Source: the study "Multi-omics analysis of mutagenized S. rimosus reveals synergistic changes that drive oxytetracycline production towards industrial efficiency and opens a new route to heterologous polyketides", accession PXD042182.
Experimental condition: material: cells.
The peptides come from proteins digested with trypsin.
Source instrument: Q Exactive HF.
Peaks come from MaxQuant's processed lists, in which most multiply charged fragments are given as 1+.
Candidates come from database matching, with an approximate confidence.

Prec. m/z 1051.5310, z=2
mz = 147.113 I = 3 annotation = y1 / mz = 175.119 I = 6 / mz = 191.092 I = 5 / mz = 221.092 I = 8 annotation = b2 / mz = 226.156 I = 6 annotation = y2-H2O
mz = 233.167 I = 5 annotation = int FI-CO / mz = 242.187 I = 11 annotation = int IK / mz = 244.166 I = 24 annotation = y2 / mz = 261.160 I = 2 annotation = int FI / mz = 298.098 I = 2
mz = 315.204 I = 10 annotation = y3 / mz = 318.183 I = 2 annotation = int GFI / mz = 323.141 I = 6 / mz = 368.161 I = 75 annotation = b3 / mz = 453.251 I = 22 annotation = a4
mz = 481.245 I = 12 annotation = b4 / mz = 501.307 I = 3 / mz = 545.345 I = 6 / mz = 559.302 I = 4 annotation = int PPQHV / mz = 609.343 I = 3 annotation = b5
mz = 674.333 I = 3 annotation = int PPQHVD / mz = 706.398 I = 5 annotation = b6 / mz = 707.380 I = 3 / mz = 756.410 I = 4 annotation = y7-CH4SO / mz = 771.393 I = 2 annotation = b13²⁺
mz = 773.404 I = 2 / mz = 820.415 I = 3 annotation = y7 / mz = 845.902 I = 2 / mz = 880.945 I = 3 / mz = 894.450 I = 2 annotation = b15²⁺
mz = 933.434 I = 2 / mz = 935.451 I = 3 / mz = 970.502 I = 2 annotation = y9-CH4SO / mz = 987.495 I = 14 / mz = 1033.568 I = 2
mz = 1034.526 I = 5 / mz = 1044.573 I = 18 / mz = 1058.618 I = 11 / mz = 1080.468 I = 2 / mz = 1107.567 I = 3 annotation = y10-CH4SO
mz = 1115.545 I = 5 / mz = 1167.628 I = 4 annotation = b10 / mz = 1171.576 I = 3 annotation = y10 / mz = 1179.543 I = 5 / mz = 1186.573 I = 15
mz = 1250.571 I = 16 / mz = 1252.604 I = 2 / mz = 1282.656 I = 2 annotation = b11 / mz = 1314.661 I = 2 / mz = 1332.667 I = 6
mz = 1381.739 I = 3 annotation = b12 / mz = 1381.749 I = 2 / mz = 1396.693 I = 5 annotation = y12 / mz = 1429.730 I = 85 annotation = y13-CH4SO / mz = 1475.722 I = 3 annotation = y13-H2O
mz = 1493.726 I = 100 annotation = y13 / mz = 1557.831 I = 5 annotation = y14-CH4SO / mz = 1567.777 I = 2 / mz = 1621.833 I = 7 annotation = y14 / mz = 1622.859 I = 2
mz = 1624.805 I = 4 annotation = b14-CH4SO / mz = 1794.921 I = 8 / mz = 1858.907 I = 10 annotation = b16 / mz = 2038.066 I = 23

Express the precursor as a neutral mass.
2101.047 Da. Working: subtract the proton mass 1.00728 from the m/z, then multiply by 2.

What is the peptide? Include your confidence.
1. YGFIKPPQHVDVC[Carbamidomethyl]M[Oxidation]VAPK, probability 0.99